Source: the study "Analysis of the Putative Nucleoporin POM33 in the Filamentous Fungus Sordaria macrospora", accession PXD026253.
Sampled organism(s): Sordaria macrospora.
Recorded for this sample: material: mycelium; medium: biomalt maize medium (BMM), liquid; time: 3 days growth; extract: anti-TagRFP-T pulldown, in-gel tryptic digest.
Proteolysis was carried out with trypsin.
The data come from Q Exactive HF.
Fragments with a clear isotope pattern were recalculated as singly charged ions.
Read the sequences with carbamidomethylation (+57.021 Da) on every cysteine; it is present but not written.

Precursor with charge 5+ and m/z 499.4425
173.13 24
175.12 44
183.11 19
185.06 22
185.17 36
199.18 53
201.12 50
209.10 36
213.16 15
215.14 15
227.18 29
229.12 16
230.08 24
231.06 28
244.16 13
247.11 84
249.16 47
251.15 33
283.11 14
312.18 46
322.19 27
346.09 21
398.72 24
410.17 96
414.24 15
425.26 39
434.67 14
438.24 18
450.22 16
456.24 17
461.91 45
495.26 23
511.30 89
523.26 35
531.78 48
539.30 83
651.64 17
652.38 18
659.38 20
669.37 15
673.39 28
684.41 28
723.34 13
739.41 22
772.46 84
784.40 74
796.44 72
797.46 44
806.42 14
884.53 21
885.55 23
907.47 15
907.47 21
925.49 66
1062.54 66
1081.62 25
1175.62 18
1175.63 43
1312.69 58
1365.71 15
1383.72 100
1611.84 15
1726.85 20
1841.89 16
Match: VM(ox)YLEDDDIAHIHEGSLNIHR [0.99]
Mods: oxidation on M2 | Elemental formula: C107H165N31O36S | Theoretical neutral mass: 2492.1754 Da | Precursor error: +0.3 ppm | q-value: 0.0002 | Protein: glutamine--fructose-6-phosphate transaminase (isomerizing) (SMACR_00314, A0A8S9A5X9) | Position in protein: 291-311 | Protein's organism: Sordaria macrospora | Neutral mass: 2492.176 Da | Residues the ladder does not order: V1-M2, D8-I9
Assignments: 173.13 (internal-SL-CO), 175.12 (y1), 183.11 (b2-CH4SO), 201.12 (internal-SL), 209.10 (internal-AH), 229.12 (internal-DI), 231.06 (internal-DD), 247.11 (b2), 251.15 (internal-HI), 312.18 (y2), 346.09 (internal-DDD), 398.72 (y7++), 410.17 (b3), 425.26 (y3), 438.24 (y11+++), 450.22 (y19^5), 461.91 (y12+++), 495.26 (a4), 523.26 (b4), 531.78 (y9++), 539.30 (y4), 652.38 (y5), 739.41 (y6), 796.44 (y7), 806.42 (y14++), 907.47 (y8-H2O), 925.49 (y8), 1062.54 (y9), 1175.63 (y10), 1312.69 (y11), 1365.71 (y12-H2O), 1383.72 (y12), 1611.84 (y14), 1726.85 (y15), 1841.89 (y16)